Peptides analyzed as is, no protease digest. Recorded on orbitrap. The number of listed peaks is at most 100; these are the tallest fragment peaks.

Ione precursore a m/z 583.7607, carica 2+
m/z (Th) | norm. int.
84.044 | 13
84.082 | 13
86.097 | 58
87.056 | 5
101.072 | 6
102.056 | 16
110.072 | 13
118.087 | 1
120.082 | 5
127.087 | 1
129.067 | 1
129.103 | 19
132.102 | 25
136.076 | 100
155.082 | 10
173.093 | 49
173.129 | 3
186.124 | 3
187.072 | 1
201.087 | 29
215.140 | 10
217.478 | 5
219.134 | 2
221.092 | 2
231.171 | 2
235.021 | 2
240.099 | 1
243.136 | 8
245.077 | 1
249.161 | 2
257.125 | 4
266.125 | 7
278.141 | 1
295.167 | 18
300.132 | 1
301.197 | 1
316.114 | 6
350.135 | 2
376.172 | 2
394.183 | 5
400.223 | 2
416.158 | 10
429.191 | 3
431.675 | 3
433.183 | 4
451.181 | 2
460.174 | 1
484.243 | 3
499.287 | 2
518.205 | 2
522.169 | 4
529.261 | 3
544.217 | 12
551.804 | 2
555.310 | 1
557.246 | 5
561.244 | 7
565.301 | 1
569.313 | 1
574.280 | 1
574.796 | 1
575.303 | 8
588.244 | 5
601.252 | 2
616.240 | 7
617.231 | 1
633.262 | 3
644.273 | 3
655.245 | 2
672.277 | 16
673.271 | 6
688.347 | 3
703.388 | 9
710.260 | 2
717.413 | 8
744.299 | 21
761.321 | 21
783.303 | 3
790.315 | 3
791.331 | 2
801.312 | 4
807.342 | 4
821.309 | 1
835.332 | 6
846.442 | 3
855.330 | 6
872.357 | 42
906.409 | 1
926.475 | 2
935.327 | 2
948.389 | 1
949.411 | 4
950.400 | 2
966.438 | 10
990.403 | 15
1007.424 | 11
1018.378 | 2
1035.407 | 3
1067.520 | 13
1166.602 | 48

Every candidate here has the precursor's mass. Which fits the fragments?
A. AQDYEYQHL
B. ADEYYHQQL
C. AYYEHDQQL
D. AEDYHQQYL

The answer is AEDYHQQYL, option D. Counting the matched b and y ions gives 3 for A, 6 for B, 3 for C and 10 for D.

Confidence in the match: 0.99
Peaks accounted for: imm. E-H2O (84.04), imm. L/I (86.10), imm. Q (101.07), imm. E (102.06), imm. H (110.07), y(1) (132.10), imm. Y (136.08), a(2) (173.09), b(2) (201.09), internal ED (245.08), internal QQ (257.13), internal HQ (266.13), y(2) (295.17), b(3) (316.11), internal HQQ (394.18), internal DYH (416.16), internal YHQ (429.19), internal DYHQ (544.22), internal YHQQ (557.25), a(5) (588.24), b(5) (616.24), y(5) (688.35), b(6) (744.30), b(7)-NH3 (855.33), b(7) (872.36), y(7)-NH3 (949.41), y(7) (966.44), a(8) (1007.42), b(8) (1035.41)